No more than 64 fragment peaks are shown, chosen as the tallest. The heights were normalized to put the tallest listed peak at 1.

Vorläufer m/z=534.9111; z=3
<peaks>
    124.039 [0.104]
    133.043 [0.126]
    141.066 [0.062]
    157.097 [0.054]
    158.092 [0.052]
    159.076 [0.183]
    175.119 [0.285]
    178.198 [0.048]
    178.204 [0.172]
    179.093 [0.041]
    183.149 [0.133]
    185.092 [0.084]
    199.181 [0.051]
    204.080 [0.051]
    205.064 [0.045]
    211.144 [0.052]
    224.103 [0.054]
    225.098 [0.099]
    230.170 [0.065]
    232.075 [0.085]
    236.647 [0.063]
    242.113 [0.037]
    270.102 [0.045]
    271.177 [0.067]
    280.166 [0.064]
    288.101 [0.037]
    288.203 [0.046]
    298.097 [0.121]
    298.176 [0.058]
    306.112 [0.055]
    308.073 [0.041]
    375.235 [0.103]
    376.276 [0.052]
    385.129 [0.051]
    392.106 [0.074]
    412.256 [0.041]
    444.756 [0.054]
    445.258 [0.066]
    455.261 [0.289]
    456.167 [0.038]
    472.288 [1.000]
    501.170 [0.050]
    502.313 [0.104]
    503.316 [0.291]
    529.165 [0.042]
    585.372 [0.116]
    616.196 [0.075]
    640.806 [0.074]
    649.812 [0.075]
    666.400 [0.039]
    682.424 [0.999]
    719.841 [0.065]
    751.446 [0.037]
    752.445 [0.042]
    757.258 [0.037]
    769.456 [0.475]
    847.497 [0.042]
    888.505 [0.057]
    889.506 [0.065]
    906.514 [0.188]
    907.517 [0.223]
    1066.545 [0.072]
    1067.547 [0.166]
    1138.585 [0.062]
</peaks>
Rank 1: TGM[+15.9949]C[+57.0215]AC[+57.0215]HSPLPSIR
Match confidence: near certain, 99%
Formula: C64H107N21O21S3
Monoisotopic mass: 1601.7113 Da
Mass error: +0.1 ppm
Share of listed intensity explained: 72%
Bonds covered: 11 of 13
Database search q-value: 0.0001
Protein: Dihydropyrimidine dehydrogenase [NADP(+)] (Dpyd, Q8CHR6)
Position in protein: 319-332
Observed mass: 1601.711 Da
Stretches of unproven order: T1-G2, C4-A5
Fragment matches:
133.043	immonium C(cam)
141.066	b2-H2O
157.097	internal-SP-CO
158.092	y1-NH3
159.076	b2
175.119	y1
183.149	internal-PL-CO
185.092	internal-SP
204.080	internal-C[+57.0215]A-CO
205.064	internal-GM[+15.9949]
211.144	internal-PL
225.098	internal-HS
232.075	internal-C[+57.0215]A
236.647	y4(2+)
242.113	b3-CH4SO
270.102	internal-C[+57.0215]H-CO
271.177	y2-NH3
280.166	internal-SPL-H2O
288.101	b3-H2O
288.203	y2
298.097	internal-C[+57.0215]H
298.176	internal-SPL
306.112	b3
308.073	internal-M[+15.9949]C[+57.0215]
375.235	y3
385.129	internal-C[+57.0215]HS
392.106	internal-C[+57.0215]AC[+57.0215]
444.756	y8-H2O(2+)
455.261	y4-NH3
456.167	internal-AC[+57.0215]HS
472.288	y4
529.165	internal-C[+57.0215]AC[+57.0215]H
585.372	y5
682.424	y6
751.446	y7-H2O
769.456	y7
888.505	y8-H2O
906.514	y8
1066.545	y9

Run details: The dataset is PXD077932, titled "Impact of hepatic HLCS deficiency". The sample originates from Mus musculus. The sample: run type: fraction series; material: liver; genotype: Hlcs floxed; time: 24 h fasted; tmt mix: eGFP-injected control and iCre-injected Hlcs liver knockout; fraction: 2. Digest: trypsin. Recorded with HCD fragmentation (instrument: Orbitrap Fusion Lumos).